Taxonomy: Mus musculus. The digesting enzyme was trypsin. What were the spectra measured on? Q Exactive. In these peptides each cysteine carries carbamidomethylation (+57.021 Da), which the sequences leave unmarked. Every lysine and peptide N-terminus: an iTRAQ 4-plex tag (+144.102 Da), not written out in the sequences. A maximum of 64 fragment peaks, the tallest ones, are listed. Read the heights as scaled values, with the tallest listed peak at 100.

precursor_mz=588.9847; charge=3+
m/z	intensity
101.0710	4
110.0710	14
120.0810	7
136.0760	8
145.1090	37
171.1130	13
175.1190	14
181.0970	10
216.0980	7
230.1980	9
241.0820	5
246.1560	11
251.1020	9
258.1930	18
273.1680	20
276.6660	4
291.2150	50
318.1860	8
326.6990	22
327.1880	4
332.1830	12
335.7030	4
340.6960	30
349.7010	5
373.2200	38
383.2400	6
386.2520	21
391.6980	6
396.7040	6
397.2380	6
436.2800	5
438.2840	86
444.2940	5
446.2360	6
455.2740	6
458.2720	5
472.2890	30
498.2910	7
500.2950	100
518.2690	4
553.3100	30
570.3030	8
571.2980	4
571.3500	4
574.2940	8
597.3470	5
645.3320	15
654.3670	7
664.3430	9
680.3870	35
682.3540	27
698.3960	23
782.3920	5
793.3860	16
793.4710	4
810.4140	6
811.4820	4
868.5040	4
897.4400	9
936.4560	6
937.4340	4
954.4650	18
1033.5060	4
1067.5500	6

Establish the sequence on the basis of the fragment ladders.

The precursor at m/z 588.9847 with charge 3+ has a neutral mass of 1763.932 Da.

y fragments, read from the C-terminus, starting with one water and one proton (19.018):
y1 291.2150: +272.1972 = K(+144.10)
y2 438.2840: +147.0690 = F
y3 553.3100: +115.0260 = D
y4 682.3540: +129.0440 = E
y5 810.4140: +128.0600 = Q
y6 897.4400: +87.0260 = S
y7 954.4650: +57.0250 = G
y8 1067.5500: +113.0850 = L/I
Mass difference, last y ion to MH+: 697.39 = a gap that this step does not resolve

From the N-terminus, the b series, with one proton (1.007) as its origin:
b1 273.1680: +272.1607 = Q with the terminal +144.10
b2 386.2520: +113.0840 = L/I
b3 500.2950: +114.0430 = N
b4 597.3470: +97.0520 = P
b5 698.3960: +101.0490 = T
b6 811.4820: +113.0860 = L/I
b7 868.5040: +57.0220 = G

The peptide matched here is QINPTLGSQEDFK; its mass is calculated as 1763.930 Da. The ladders do not distinguish L from I.

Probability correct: 99%
Ions assigned:
mz,ion
291.2150,y1
438.2840,y2
553.3100,y3
682.3540,y4
810.4140,y5
897.4400,y6
954.4650,y7
1067.5500,y8
273.1680,b1
386.2520,b2
500.2950,b3
597.3470,b4
698.3960,b5
811.4820,b6
868.5040,b7
664.3430,y4-H2O
793.3860,y5-NH3
396.7040,y5-H2O²⁺
936.4560,y7-H2O
937.4340,y7-NH3
680.3870,b5-H2O
793.4710,b6-H2O
171.1130,internal LG
216.0980,internal SQ
101.0710,imm(Q)
120.0810,imm(F)
145.1090,whole tag